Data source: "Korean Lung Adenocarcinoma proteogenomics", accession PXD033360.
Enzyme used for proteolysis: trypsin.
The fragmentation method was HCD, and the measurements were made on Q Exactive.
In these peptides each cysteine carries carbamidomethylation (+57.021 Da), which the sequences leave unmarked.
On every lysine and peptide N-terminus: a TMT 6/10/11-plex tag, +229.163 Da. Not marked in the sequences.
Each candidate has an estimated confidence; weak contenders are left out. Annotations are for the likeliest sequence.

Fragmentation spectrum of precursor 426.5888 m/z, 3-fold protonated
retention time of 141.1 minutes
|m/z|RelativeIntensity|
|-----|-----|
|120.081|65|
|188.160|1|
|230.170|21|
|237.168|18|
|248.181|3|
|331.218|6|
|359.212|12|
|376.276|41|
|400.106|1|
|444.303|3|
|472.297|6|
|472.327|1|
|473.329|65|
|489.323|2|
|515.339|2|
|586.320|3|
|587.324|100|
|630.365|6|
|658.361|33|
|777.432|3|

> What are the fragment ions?
376.276 is y1, 473.329 is y2, 237.168 is y2++, 359.212 is b1, 472.297 is b2, 587.324 is b3, 658.361 is b4, 331.218 is a1, 444.303 is a2, 630.365 is a4, 120.081 is imm. F, 230.170 is tag ion

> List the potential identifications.
ELDAFPK
Confidence: 0.99

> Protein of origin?
Endoplasmic reticulum-Golgi intermediate compartment protein 2 (ERGIC2, Q96RQ1), residues 15 to 21.

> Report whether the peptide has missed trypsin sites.
None were missed.

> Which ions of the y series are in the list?
y1 and y2.

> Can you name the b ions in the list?
b1, b2, b3 and b4.